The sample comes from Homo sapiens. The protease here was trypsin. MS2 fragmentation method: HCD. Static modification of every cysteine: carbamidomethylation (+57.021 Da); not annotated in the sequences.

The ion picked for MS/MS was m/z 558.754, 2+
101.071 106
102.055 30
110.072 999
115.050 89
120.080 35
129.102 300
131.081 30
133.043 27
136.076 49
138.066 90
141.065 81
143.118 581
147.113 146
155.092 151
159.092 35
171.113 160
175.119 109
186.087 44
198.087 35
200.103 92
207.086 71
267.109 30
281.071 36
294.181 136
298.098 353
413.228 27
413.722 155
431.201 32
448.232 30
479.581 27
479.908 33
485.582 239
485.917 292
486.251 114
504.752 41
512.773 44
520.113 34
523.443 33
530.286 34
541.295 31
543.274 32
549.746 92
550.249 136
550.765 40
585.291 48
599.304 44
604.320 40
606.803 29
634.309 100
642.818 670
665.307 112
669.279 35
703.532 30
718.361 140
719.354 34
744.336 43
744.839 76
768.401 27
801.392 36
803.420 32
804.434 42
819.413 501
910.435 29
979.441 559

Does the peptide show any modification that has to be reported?
No modification to report.

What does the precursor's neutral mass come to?
1115.493 Da, calculated as (m/z − 1.00728) × 2.

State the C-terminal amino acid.
R = arginine.

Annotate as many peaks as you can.
175.119 y1 +R, 448.232 y3 +WS, 604.320 y5 +GV, 718.361 y6 +N, 819.413 y7 +T, 979.441 y8 +C, 298.098 b2 +HC, 669.279 b6, 431.201 y3-NH3, 549.746 parent-H2O²⁺, 110.072 imm H, 133.043 imm C(cam), 159.092 imm W

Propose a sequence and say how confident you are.
- HCTNGVWSR (secure, 99%)

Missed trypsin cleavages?
None present.

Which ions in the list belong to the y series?
y1, y3, y5, y6, y7 and y8.